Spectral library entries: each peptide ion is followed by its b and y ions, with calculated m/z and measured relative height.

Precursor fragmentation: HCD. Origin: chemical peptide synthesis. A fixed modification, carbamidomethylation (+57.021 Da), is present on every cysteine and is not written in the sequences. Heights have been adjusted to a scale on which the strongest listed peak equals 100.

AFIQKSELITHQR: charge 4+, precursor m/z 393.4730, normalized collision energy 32
175.119 92 y1
219.113 15 b2
220.622 16 y3^2
271.146 15 y4^2
303.178 29 y2
327.688 8 y5^2
384.230 13 y6^2
440.236 45 y3
459.258 7 b8^2
492.267 12 y8^2
541.284 100 y4
556.315 22 y9^2
654.368 37 y5
767.452 15 y6
896.495 11 y7
983.527 28 y8

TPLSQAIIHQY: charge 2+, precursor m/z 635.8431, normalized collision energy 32
182.081 7 y1
199.108 59 b2
310.140 29 y2
312.192 35 b3
399.224 17 b4
447.199 100 y3
480.251 2 y8^2
481.277 19 b9^2
527.282 7 b5
536.793 3 y9^2
545.306 16 b10^2
560.283 35 y4
585.319 44 y10^2
598.320 21 b6
673.367 23 y5
711.404 21 b7
744.404 34 y6
824.488 16 b8
872.462 13 y7
959.495 84 y8
961.547 12 b9
1072.579 32 y9
1169.631 3 y10

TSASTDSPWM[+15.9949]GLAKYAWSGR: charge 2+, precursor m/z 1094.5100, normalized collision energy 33
175.119 26 y1
189.087 9 b2
232.140 27 y2
319.172 56 y3
505.252 46 y4
563.231 9 b6
576.289 64 y5
739.352 87 y6
769.882 74 y13^2
813.398 79 y14^2
867.447 66 y7
921.436 15 y16^2
938.484 88 y8
964.952 15 y17^2
1051.568 12 y9
1108.590 100 y10
1255.625 11 y11
1538.757 31 y13

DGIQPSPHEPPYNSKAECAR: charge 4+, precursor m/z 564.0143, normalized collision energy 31
173.056 7 b2
175.119 4 y1
286.140 22 b3
367.684 6 y6^2
399.189 1 y10^3
406.187 4 y3
411.200 7 y7^2
414.198 3 b4
431.540 5 y11^3
468.222 9 y8^2
520.240 18 y13^3
535.229 10 y4
549.753 3 y9^2
552.591 51 y14^3
581.602 7 y15^3
598.280 12 y10^2
598.283 12 b6
606.266 43 y5
613.953 46 y16^3
646.806 100 y11^2
694.334 1 y18^3
711.328 10 y12^2
734.361 9 y6
779.857 7 y13^2
821.393 9 y7
828.383 12 y14^2
871.899 3 y15^2
920.426 3 y16^2
935.436 7 y8
1098.500 2 y9
1195.552 1 y10
1292.605 7 y11

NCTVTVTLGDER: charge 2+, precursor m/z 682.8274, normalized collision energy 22
175.119 2 y1
275.081 75 b2
304.162 12 y2
376.129 20 b3
419.188 6 y3
475.197 20 b4
476.210 35 y4
495.267 1 y9^2
545.791 1 y10^2
576.245 10 b5
589.294 16 y5
625.806 9 y11^2
675.313 8 b6
690.342 69 y6
776.361 4 b7
789.410 27 y7
889.445 2 b8
890.458 100 y8
946.466 1 b9
989.526 36 y9
1061.493 1 b10
1090.574 54 y10
1190.536 1 b11

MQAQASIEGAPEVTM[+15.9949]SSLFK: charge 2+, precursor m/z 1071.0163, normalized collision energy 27
260.106 17 b2
294.181 4 y2
331.143 10 b3
459.202 11 b4
530.239 14 b5
617.271 9 b6
728.365 4 y6
730.355 7 b7
829.412 12 y7
859.398 15 b8
916.419 5 b9
928.481 4 y8
941.467 3 y18^2
987.456 21 b10
1154.576 100 y10
1225.613 15 y11
1282.635 51 y12
1411.677 49 y13
1524.761 17 y14
1611.793 21 y15
1682.831 14 y16

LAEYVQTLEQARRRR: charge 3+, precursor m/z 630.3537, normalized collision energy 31
175.119 46 y1
185.128 60 b2
314.171 35 b3
421.763 16 y6^2
477.234 11 b4
542.826 4 y8^2
593.350 28 y9^2
657.379 80 y10^2
706.913 64 y11^2
788.445 71 y12^2
852.966 100 y13^2
857.971 25 b14^2
888.485 63 y14^2

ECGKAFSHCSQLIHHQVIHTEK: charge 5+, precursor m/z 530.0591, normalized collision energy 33
147.113 92 y1
257.635 36 y4^2
276.155 29 y2
290.081 19 b2
314.177 10 y5^2
331.182 22 y8^3
376.868 28 y9^3
377.203 99 y3
496.270 100 y8^2
514.262 98 y4
564.799 73 y9^2
577.298 37 y14^3
598.272 28 b15^3
621.341 28 y10^2
622.985 21 y15^3
627.346 29 y5
640.958 26 b16^3
646.761 16 b11^2
651.995 23 y16^3
677.883 23 y11^2
701.018 13 y17^3
724.697 29 y18^3
726.414 22 y6
785.428 11 y13^2
854.473 23 y7
991.532 13 y8

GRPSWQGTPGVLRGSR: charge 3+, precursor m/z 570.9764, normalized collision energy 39
175.119 100 y1
214.130 28 b2
319.172 17 y3
356.680 7 b6^2
385.191 11 b7^2
398.215 12 b4
421.254 22 y8^2
435.714 5 b8^2
500.288 20 y10^2
564.318 22 y11^2
584.294 13 b5
618.828 6 b12^2
657.357 25 y12^2
700.873 22 y13^2
712.353 11 b6
749.400 63 y14^2
769.374 19 b7
841.500 16 y8
870.422 14 b8
1236.648 6 b12

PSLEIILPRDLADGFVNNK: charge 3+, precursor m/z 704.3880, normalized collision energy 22
147.113 3 y1
185.092 40 b2
261.156 4 y2
298.176 20 b3
375.199 3 y3
427.219 46 b4
540.303 41 b5
567.830 3 b10^2
621.336 2 y5
624.372 5 b11^2
653.387 25 b6
659.890 11 b12^2
673.347 70 y12^2
678.357 17 y6
717.404 21 b13^2
729.889 55 y13^2
745.914 4 b14^2
766.471 16 b7
786.431 100 y14^2
793.384 7 y7
819.448 5 b15^2
842.973 55 y15^2
864.421 3 y8
868.983 4 b16^2
907.494 51 y16^2
964.036 49 y17^2
1007.552 36 y18^2

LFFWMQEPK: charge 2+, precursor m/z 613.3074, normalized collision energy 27
147.113 2 y1
244.166 17 y2
261.160 56 b2
373.208 4 y3
408.228 9 b3
409.697 3 y6^2
483.231 17 y7^2
501.267 10 y4
556.765 3 y8^2
594.307 2 b4
632.307 39 y5
725.348 1 b5
818.387 58 y6
853.407 1 b6
965.455 100 y7
982.449 1 b7
1112.523 13 y8

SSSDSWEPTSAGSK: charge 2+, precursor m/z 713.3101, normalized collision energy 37
147.113 4 y1
175.071 20 b2
234.145 5 y2
262.103 2 b3
291.166 19 y3
324.172 1 y7^2
362.203 15 y4
377.130 6 b4
449.235 23 y5
464.162 3 b5
550.283 10 y6
647.336 100 y7
650.242 1 b6
776.378 19 y8
779.284 1 b7
962.458 9 y9
1049.490 6 y10
1164.517 3 y11
1251.549 2 y12

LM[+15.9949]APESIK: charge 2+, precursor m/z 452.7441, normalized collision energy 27
147.113 10 y1
260.197 2 y2
261.127 37 b2
287.166 1 y5^2
322.684 1 y6^2
332.164 11 b3
347.229 5 y3
396.202 13 y7^2
476.271 2 y4
558.259 1 b5
573.324 37 y5
644.361 100 y6
758.375 2 b7
791.397 30 y7

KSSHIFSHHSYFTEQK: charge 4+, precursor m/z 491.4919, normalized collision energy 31
147.113 80 y1
220.616 12 b4^2
275.171 39 y2
277.158 9 b5^2
383.525 11 b10^3
404.214 16 y3
440.225 100 b4
462.738 29 b8^2
505.262 34 y4
520.246 26 y8^2
531.267 7 b9^2
554.267 15 y13^3
574.783 19 b10^2
583.278 10 y14^3
588.775 24 y9^2
606.285 20 b15^3
612.288 30 y15^3
632.291 25 y10^2
652.330 59 y5
656.315 23 b11^2
700.378 21 b6
705.826 61 y11^2
729.849 13 b12^2
762.367 23 y12^2
815.393 33 y6
902.425 51 y7
1039.484 21 y8